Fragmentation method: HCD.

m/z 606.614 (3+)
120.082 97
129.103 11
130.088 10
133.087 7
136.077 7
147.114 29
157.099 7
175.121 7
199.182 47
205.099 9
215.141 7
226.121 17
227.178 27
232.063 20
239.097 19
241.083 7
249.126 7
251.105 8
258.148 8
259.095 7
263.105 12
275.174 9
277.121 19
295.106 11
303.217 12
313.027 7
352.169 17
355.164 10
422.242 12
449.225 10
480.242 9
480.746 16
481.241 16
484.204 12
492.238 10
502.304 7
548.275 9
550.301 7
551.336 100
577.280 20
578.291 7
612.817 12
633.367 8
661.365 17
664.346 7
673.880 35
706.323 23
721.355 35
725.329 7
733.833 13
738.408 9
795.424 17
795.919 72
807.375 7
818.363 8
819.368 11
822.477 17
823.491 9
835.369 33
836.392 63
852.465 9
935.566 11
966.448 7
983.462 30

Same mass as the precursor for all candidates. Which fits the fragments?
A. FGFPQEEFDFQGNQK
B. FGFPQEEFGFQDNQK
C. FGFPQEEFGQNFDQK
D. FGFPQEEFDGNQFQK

Which one? D, FGFPQEEFDGNQFQK. The matched b and y ions number 14 for A, 13 for B, 13 for C and 17 for D.

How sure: 99%
Assigned peaks: y_1 +K (147.114) | y_2 +Q (275.174) | y_3 +F (422.242) | y_4 +Q (550.301) | y_5 +N (664.346) | y_6 +G (721.355) | y_7 +D (836.392) | y_8 +F (983.462) | y_8^2+ (492.238) | y_12^2+ (733.833) | y_13^2+ +F (807.375) | b_2 +FG (205.099) | b_3 +F (352.169) | b_4 +P (449.225) | b_5 +Q (577.280) | b_6 +E (706.323) | b_7 +E (835.369) | y_1-H2O (129.103) | y_1-NH3 (130.088) | y_2-NH3 (258.148) | y_7-NH3 (819.368) | y_8-NH3 (966.448) | y_12-NH3^2+ (725.329) | int PQ (226.121) | int EE-H2O (241.083) | int EF-CO (249.126) | int EE (259.095) | int FD (263.105) | int EF (277.121) | int PQE (355.164) | int PQEE (484.204) | imm F (120.082)